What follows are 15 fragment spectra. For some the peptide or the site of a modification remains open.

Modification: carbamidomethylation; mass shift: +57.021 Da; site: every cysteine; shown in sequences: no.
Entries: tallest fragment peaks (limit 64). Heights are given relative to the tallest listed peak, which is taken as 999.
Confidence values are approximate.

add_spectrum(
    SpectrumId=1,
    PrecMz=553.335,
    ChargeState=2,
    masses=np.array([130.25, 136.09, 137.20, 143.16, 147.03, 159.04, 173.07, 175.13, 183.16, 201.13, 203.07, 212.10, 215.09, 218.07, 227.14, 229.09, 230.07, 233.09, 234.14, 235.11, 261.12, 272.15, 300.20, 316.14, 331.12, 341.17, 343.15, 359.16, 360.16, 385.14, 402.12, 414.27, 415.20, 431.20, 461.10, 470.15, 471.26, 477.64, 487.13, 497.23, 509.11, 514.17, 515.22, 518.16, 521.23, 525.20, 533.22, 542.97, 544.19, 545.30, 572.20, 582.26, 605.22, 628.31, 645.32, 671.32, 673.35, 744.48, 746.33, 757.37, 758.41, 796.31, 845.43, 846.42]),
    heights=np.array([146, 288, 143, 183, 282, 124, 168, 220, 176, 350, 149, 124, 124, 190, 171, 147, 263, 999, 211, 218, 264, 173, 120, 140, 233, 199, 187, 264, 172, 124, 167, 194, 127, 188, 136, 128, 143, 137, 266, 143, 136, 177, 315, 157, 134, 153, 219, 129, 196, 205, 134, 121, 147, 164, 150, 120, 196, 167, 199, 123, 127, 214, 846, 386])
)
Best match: not identified
Precursor neutral mass: 1104.655 Da

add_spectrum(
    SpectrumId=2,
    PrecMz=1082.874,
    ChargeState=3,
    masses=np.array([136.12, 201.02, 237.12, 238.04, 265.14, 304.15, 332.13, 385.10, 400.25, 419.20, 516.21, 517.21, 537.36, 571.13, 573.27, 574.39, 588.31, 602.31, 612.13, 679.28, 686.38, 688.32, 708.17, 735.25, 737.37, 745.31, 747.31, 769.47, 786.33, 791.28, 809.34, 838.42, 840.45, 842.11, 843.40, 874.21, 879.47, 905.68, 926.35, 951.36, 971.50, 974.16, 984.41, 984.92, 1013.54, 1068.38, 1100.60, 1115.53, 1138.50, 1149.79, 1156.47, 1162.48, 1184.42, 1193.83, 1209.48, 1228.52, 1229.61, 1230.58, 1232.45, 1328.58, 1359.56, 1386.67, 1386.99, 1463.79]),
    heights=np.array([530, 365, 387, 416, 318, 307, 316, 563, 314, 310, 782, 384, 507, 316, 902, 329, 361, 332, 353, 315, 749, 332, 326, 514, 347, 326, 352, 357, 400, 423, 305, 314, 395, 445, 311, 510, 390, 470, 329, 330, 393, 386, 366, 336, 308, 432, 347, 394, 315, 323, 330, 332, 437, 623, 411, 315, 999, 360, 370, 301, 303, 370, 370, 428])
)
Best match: none found
Precursor neutral mass: 3245.600 Da

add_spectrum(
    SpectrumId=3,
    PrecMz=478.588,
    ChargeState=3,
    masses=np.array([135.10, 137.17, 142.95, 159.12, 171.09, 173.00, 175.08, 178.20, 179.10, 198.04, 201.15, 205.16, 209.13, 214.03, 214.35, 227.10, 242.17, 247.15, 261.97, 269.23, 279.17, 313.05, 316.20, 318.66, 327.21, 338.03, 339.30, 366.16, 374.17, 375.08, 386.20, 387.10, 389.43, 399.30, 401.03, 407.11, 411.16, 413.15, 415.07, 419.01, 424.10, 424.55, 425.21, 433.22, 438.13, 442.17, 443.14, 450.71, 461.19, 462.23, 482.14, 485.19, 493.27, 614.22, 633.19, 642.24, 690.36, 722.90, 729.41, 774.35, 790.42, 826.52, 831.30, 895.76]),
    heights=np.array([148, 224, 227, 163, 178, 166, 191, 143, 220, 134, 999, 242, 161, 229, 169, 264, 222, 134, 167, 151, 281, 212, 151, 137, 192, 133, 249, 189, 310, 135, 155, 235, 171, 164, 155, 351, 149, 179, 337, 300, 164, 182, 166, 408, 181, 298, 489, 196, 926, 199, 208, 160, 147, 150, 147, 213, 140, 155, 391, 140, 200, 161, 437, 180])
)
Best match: unassigned
Precursor neutral mass: 1432.742 Da

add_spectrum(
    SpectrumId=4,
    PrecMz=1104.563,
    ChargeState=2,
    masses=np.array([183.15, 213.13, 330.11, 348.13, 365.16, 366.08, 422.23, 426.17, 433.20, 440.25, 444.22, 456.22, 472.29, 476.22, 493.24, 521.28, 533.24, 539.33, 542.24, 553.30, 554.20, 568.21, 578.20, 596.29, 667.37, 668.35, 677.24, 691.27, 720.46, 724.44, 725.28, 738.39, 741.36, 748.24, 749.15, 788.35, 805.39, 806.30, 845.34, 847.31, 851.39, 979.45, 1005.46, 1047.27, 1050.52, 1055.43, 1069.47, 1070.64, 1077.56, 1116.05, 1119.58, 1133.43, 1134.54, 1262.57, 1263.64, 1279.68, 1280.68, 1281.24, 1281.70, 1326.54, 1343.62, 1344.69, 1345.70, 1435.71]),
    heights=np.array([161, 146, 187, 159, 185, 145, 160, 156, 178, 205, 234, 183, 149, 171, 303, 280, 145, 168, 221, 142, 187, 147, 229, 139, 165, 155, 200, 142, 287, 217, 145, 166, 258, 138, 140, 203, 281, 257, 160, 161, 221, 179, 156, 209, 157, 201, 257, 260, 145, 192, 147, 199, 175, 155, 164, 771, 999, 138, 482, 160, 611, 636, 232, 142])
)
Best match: unidentified
Precursor neutral mass: 2207.111 Da

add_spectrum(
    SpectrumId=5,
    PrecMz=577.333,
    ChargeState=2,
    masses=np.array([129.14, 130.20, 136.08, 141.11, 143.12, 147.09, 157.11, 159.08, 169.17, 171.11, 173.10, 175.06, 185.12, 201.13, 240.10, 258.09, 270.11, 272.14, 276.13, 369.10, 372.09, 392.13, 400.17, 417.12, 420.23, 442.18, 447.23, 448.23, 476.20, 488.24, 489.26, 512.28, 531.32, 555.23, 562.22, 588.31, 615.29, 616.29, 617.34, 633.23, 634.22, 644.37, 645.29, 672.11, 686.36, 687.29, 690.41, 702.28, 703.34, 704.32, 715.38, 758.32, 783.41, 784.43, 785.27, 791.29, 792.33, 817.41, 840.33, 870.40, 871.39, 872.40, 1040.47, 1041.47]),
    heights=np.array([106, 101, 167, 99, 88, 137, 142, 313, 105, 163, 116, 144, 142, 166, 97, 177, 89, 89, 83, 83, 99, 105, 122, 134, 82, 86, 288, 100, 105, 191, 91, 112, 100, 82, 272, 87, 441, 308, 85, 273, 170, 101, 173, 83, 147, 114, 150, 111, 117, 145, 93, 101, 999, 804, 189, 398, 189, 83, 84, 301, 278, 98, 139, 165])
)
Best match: unknown
Precursor neutral mass: 1152.651 Da

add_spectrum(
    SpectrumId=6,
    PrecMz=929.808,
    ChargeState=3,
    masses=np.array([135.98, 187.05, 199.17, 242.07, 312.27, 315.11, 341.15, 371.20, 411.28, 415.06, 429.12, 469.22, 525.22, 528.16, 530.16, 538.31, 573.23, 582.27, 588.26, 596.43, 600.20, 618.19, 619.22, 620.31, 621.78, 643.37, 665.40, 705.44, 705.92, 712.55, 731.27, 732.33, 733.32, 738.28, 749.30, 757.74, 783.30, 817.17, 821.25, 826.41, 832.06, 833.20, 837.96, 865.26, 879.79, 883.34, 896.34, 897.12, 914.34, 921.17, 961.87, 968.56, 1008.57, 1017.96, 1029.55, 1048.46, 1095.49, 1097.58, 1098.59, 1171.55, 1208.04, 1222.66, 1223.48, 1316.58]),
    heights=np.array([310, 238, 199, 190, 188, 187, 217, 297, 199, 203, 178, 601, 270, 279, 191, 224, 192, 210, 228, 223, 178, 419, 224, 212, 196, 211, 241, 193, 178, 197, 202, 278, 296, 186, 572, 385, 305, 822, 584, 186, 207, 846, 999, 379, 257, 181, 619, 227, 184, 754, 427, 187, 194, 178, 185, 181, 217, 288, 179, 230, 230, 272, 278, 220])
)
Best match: not identified
Precursor neutral mass: 2786.402 Da

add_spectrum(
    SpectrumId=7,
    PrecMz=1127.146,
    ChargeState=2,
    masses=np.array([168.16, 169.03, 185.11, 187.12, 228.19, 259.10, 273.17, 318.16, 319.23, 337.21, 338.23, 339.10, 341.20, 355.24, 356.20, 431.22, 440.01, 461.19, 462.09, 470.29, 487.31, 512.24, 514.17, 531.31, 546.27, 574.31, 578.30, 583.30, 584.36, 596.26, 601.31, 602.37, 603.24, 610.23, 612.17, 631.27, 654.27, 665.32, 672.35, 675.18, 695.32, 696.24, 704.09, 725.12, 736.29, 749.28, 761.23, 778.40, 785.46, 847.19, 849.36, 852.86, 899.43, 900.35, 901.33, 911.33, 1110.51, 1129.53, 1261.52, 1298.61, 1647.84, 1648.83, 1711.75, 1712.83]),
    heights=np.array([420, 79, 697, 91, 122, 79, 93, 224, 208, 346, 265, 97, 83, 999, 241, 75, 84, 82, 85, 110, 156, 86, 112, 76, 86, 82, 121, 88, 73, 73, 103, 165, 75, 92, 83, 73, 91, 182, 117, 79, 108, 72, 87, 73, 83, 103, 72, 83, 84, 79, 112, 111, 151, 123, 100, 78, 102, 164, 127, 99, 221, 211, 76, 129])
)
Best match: no reliable match
Precursor neutral mass: 2252.277 Da

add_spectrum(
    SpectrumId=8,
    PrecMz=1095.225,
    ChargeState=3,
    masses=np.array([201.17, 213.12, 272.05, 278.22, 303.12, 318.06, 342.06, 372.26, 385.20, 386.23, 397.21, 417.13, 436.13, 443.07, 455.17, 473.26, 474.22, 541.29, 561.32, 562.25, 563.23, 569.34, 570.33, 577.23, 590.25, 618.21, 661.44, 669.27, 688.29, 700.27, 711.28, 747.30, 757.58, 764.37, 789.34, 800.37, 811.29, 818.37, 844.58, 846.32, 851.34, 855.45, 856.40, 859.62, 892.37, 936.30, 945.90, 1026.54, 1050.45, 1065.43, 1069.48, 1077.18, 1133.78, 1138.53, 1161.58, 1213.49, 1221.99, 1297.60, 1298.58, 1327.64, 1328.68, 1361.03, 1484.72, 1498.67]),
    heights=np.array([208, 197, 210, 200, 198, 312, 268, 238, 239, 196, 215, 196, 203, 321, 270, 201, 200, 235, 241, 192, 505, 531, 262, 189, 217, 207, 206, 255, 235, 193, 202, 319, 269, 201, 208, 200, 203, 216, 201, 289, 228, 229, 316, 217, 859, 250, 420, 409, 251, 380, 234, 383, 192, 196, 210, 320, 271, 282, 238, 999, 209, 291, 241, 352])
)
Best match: TGLEVEENSVNLPYLQSIGNAYEGHPLALR - unlikely, 30% / anything else - likely, 70%
Precursor neutral mass: 3282.653 Da
Annotation:
m/z 272.05: b3
m/z 455.17: y4-NH3
m/z 569.34: y5
m/z 570.33: y5 isotope
m/z 688.29: y6-H2O
m/z 892.37: y8
m/z 1297.60: y12
m/z 1298.58: y12 isotope
m/z 1498.67: b28++

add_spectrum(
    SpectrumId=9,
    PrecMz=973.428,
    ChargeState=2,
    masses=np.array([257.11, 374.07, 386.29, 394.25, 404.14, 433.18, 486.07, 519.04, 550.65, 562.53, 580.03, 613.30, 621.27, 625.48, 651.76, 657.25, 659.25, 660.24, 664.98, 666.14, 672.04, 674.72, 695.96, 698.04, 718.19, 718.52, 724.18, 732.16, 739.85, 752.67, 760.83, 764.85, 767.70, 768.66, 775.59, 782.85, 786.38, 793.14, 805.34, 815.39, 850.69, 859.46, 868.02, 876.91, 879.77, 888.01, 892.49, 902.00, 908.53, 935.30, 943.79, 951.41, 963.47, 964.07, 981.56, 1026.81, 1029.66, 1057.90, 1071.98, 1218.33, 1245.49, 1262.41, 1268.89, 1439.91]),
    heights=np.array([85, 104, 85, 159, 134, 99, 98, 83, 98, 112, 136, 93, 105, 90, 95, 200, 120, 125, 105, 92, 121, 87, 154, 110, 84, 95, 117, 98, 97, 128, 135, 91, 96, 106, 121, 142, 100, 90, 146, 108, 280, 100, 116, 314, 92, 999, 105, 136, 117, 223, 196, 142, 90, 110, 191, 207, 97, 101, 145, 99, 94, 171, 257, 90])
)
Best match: no confident match
Precursor neutral mass: 1944.841 Da

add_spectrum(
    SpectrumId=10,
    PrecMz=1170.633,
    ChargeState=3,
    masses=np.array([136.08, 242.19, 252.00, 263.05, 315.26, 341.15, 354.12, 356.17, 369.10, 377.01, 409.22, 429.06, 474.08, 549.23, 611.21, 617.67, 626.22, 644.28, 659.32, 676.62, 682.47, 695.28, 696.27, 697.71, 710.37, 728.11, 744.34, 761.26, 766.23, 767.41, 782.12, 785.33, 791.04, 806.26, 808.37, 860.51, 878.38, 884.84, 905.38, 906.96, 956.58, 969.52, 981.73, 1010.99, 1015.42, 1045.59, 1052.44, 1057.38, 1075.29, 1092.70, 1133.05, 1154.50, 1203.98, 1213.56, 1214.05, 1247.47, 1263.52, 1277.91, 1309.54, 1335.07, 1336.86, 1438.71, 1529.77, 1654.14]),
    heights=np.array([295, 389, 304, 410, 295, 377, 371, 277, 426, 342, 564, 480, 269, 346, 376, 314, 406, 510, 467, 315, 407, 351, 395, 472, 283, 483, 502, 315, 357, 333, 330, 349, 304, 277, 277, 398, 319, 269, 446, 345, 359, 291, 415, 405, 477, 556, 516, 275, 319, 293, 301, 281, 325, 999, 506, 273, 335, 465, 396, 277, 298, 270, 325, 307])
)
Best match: unidentified
Precursor neutral mass: 3508.877 Da

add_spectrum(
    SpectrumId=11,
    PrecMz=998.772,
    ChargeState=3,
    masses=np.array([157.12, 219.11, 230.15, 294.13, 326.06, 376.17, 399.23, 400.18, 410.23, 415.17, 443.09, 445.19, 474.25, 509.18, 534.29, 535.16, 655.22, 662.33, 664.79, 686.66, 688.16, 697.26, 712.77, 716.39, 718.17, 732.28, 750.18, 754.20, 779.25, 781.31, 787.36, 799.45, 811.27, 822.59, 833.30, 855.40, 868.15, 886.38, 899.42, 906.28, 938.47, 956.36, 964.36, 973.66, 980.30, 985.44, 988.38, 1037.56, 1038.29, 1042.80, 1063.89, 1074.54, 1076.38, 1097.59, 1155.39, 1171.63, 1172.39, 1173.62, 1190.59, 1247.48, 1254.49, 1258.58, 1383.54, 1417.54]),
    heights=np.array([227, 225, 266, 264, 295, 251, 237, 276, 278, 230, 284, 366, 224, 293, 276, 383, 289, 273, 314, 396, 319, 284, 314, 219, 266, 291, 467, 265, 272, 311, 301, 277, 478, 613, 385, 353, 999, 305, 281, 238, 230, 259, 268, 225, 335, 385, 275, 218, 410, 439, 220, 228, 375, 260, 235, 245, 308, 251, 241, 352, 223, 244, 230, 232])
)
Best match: no confident match
Precursor neutral mass: 2993.294 Da

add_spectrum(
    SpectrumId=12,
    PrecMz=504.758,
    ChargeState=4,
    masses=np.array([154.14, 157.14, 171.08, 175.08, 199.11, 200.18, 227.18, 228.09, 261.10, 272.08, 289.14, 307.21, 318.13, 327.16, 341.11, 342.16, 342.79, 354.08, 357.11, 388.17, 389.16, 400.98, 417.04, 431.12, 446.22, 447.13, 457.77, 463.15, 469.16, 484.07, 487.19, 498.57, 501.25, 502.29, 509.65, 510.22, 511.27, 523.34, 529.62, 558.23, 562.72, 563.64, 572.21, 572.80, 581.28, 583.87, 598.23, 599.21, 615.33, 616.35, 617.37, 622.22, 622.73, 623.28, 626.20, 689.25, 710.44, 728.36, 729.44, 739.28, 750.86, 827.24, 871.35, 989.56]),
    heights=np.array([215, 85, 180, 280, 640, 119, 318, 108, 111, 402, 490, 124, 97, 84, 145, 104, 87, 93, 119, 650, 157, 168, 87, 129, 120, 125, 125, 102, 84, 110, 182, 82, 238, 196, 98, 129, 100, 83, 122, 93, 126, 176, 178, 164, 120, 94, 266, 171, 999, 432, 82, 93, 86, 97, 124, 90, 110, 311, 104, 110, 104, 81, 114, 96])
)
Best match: no peptide assigned
Precursor neutral mass: 2015.003 Da

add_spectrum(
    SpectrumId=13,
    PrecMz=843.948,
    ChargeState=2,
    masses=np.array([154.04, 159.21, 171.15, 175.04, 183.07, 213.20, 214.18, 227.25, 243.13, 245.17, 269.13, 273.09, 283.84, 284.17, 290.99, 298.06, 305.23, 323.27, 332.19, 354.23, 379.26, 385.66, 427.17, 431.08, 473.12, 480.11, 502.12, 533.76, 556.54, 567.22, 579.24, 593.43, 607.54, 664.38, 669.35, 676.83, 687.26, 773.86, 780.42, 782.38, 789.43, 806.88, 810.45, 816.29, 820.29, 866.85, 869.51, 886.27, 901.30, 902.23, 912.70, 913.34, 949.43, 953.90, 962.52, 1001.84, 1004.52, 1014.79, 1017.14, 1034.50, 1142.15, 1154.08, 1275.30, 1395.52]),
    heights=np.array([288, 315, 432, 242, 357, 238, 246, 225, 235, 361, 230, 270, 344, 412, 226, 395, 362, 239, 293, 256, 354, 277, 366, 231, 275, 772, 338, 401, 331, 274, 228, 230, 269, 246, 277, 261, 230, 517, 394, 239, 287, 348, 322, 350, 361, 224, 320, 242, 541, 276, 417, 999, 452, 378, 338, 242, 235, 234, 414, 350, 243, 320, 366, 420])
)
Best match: unknown
Precursor neutral mass: 1685.881 Da

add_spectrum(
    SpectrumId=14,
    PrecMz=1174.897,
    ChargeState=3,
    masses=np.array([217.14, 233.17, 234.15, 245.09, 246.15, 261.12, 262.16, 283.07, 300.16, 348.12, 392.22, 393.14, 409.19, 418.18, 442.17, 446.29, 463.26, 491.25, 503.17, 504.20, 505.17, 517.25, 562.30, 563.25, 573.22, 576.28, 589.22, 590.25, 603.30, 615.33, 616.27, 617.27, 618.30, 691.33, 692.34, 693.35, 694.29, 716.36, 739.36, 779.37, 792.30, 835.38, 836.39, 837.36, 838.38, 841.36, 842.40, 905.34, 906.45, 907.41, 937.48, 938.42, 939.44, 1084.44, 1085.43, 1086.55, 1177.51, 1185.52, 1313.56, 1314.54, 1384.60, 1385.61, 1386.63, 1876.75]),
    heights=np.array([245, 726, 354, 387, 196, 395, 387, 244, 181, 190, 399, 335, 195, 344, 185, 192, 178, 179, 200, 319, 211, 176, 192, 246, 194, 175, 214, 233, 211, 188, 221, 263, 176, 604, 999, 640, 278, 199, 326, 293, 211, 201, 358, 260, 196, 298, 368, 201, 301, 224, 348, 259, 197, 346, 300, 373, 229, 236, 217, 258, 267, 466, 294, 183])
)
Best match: no peptide assigned
Precursor neutral mass: 3521.669 Da

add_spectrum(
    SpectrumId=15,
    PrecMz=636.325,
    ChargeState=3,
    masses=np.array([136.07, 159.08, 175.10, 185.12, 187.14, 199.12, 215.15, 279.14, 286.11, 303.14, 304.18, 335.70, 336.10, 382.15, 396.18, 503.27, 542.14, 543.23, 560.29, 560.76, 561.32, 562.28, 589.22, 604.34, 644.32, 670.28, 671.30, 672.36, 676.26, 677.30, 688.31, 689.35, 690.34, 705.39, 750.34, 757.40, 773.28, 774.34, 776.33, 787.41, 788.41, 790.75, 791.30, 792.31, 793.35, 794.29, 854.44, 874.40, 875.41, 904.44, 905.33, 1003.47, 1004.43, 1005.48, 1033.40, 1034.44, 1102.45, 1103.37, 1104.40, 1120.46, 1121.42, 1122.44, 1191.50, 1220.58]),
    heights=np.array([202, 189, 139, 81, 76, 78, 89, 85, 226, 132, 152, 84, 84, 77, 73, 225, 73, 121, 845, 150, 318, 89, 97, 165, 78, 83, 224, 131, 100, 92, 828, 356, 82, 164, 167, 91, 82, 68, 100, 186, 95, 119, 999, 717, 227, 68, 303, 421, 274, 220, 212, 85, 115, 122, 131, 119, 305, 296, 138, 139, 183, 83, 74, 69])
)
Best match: unknown
Precursor neutral mass: 1905.953 Da

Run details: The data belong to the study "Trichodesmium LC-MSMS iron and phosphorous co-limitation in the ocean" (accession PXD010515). Organism of origin: Trichodesmium erythraeum IMS101. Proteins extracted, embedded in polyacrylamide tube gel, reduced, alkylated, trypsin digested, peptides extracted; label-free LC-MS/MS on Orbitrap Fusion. Sample details: strain: IMS101. The peptides result from digestion with trypsin. Run on Orbitrap Fusion. Fragment m/z values are accurate only to about 0.5.